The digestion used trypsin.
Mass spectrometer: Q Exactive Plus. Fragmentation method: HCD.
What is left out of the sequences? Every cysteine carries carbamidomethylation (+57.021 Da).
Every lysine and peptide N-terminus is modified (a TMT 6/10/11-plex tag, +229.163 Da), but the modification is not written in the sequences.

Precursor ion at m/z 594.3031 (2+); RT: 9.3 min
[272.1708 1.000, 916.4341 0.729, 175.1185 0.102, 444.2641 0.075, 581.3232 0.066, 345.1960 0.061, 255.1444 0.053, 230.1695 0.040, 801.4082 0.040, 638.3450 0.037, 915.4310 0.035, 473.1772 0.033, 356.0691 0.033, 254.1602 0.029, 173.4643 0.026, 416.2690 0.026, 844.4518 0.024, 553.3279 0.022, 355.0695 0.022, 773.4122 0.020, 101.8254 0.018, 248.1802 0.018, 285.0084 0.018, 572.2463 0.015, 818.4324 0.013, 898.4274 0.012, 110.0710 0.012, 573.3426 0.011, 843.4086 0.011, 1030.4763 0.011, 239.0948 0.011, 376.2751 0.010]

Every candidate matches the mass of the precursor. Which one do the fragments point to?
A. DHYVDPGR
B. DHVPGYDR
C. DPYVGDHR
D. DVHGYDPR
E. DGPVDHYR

D, DVHGYDPR.

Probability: 0.99
Identified fragments: 175.1185: y1, 272.1708: y2, 843.4086: y7, 345.1960: b1, 444.2641: b2, 581.3232: b3, 638.3450: b4, 801.4082: b5, 916.4341: b6, 254.1602: y2-18, 255.1444: y2-17, 898.4274: b6-18, 416.2690: a2, 553.3279: a3, 773.4122: a5, 473.1772: int(HGYD), 110.0710: immonium H, 230.1695: intact tag